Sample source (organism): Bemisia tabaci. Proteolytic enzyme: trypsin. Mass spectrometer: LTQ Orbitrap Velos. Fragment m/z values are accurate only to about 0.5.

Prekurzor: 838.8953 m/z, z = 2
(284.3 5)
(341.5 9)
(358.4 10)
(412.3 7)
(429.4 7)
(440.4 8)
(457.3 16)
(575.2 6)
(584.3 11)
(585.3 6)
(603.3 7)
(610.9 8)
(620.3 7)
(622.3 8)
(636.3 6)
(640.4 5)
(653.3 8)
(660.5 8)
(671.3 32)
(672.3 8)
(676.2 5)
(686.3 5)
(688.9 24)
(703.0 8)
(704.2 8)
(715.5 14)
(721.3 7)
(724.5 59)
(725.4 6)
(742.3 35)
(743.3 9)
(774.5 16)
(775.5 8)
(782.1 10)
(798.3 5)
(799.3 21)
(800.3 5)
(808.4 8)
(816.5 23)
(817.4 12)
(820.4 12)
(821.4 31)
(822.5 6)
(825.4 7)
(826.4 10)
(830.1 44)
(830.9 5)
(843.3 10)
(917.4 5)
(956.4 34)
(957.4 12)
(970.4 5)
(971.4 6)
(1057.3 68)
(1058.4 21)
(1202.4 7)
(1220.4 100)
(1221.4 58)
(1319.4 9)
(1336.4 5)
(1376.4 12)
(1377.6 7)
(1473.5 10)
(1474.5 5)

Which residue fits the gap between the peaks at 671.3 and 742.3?
Spacing 71.0 -> alanine (A), residue mass 71.0.

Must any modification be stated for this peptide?
No, none to report.

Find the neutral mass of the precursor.
The expression (m/z − 1.00728) × 2 evaluates to 1675.776 Da.

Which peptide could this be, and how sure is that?
- NDAGVYTITASNEHGK, probability 99%

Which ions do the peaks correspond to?
457.3 = b5, 584.3 = y5, 603.3 = b6-NH3, 610.9 = y11^2, 620.3 = b6, 653.3 = y6-H2O, 660.5 = y12^2, 671.3 = y6, 672.3 = y6 13C, 688.9 = y13^2, 715.5 = y14-H2O^2, 721.3 = b7, 724.5 = y14^2, 742.3 = y7, 743.3 = y7 13C, 782.1 = y15^2, 816.5 = b8-H2O, 825.4 = y8-H2O, 826.4 = y8-NH3, 830.1 = p-H2O^2, 843.3 = y8, 917.4 = b9-H2O, 956.4 = y9, 957.4 = y9 13C, 1057.3 = y10, 1058.4 = y10 13C, 1202.4 = y11-H2O, 1220.4 = y11, 1221.4 = y11 13C, 1319.4 = y12 or b13-NH3, 1336.4 = b13, 1376.4 = y13, 1377.6 = y13 13C, 1473.5 = b14, 1474.5 = b14 13C

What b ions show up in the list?
b5, b6, b7, b13 and b14.

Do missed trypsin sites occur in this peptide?
No, none.